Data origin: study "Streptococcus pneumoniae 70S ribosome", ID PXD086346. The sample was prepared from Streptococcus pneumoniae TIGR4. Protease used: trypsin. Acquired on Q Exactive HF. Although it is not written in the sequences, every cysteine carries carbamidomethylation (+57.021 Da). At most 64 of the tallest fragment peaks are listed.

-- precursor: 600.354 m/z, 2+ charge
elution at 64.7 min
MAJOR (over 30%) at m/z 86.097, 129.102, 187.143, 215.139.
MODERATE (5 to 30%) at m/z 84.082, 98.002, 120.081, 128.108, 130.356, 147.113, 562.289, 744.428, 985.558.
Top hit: TILQAANEVIK, 0.90
Modified residues: none; Monoisotopic mass: 1198.6921 Da; Protein match: ATP-dependent DNA helicase (pcrA, A0A0H2UPX1); Residues: 286-296; Taxon: Streptococcus pneumoniae; Measured neutral mass: 1198.693 Da; Order not fixed by the main ion series: T1-I2, L3-Q4, A5-I10
Matched peaks:
- y1+, 147.11
- y7+, 744.43
- y9+, 985.56
- b2+, 215.14
- y1-H2O+, 129.10
- a2+, 187.14
- Imm-K-NH3, 84.08
- Imm-L/I, 86.10